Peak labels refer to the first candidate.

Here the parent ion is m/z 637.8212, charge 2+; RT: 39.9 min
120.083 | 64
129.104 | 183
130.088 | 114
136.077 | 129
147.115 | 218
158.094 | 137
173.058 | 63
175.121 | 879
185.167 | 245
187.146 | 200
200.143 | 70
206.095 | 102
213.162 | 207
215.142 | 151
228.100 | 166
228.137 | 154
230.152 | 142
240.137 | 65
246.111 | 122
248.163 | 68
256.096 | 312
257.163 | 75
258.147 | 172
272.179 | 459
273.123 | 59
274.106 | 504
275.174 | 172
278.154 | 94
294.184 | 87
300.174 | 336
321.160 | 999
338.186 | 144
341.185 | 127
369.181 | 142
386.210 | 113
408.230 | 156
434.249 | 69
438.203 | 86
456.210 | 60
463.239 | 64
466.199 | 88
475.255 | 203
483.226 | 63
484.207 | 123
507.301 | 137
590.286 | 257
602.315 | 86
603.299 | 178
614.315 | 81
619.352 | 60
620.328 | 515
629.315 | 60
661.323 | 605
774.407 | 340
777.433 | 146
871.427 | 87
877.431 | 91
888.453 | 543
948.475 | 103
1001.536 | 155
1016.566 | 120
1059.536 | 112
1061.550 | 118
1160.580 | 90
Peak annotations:
147.115 → y1 +K
275.174 → y2 +Q
475.255 → y4 +AE
590.286 → y5 +D
661.323 → y6 +A
774.407 → y7 +L
888.453 → y8 +N
1001.536 → y9 +L
173.058 → b2 +DG
274.106 → b3 +T
614.315 → b6 +LNL
871.427 → b9 +ADA
129.104 → y1-H2O
130.088 → y1-NH3
257.163 → y2-H2O
258.147 → y2-NH3
386.210 → y3-H2O
256.096 → b3-H2O
369.181 → b4-H2O
483.226 → b5-H2O
484.207 → b5-NH3
246.111 → a3
629.315 → precursor-NH3(2+)
Candidate: DGTLNLADAEQK
Confidence in the match: almost certain, 99%
PTMs: none
Molecular formula: C52H87N15O22
Explained intensity: 39%
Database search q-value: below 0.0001
From protein: Cysteine desulfurase (KII88_08160, A0AB35G0Z5)
Protein's organism: Leuconostoc gelidum
Measured neutral mass: 1273.628 Da

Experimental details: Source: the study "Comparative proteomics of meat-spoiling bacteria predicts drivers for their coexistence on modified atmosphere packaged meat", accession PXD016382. Sample details: material: bacterial cells; medium: meat simulation medium; time: exponential growth phase. For digestion, trypsin was used. The instrument in this experiment was Q Exactive HF-X; ions were fragmented by HCD.